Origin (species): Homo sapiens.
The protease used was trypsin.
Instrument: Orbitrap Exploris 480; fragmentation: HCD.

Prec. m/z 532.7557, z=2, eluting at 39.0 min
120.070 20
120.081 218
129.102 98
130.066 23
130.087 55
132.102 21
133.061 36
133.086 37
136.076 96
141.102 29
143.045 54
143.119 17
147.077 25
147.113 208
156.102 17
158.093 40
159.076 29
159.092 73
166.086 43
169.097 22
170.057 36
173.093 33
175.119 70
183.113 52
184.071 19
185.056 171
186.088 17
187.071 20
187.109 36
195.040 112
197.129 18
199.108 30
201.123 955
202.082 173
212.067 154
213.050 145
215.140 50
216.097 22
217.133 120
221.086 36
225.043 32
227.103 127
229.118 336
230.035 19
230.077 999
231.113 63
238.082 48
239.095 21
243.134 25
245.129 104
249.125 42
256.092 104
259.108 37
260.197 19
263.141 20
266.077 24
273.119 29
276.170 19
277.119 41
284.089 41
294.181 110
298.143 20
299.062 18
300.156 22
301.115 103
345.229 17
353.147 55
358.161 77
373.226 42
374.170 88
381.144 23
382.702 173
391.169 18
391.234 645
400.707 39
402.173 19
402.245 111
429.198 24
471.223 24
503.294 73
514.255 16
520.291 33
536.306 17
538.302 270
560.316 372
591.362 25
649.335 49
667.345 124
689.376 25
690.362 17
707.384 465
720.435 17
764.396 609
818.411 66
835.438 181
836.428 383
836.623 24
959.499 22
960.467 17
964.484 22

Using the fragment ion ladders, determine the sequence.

Precursor m/z 532.7557, charge 2+, neutral mass 1063.497 Da.

y ions in order from the C-terminus, measured from water plus a proton (19.018):
y1 147.113: +128.095 = K
y2 294.181: +147.068 = F
y3 391.234: +97.053 = P
y4 538.302: +147.068 = F
y5 667.345: +129.043 = E
y6 764.396: +97.051 = P
y7 835.438: +71.042 = A
From the final y ion to the whole peptide (MH+): 229.07 = a gap consistent with D + N

b ions read from the N-terminal end; the starting point is a proton (1.007):
b2 230.077: +229.070 = a gap consistent with D + N
b3 301.115: +71.038 = A

What the steps support is (229.070 Da)APEFPFK; they leave the rest open.

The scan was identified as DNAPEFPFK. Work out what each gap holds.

229.070 Da is DN, whose residues add up to 229.070.
Peptide mass: 1063.497 Da (calculated).

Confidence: firm
Fragment ions: {"147.11": "y1", "294.18": "y2", "391.23": "y3", "538.30": "y4", "667.35": "y5", "764.40": "y6", "382.70": "y6²⁺", "835.44": "y7", "230.08": "b2", "301.12": "b3", "129.10": "y1-H2O", "130.09": "y1-NH3", "276.17": "y2-H2O", "373.23": "y3-H2O", "520.29": "y4-H2O", "649.34": "y5-H2O", "818.41": "y7-NH3", "212.07": "b2-H2O", "213.05": "b2-NH3", "284.09": "b3-NH3", "381.14": "b4-NH3", "202.08": "a2", "273.12": "a3", "141.10": "internal AP-CO", "158.09": "internal NA-CO", "169.10": "internal AP", "186.09": "internal NA", "199.11": "internal PE-CO", "217.13": "internal FP-CO", "227.10": "internal PE", "245.13": "internal FP", "249.13": "internal EF-CO", "259.11": "internal EF-H2O", "277.12": "internal EF", "374.17": "internal PEF", "471.22": "internal PEFP", "120.08": "imm(F)"}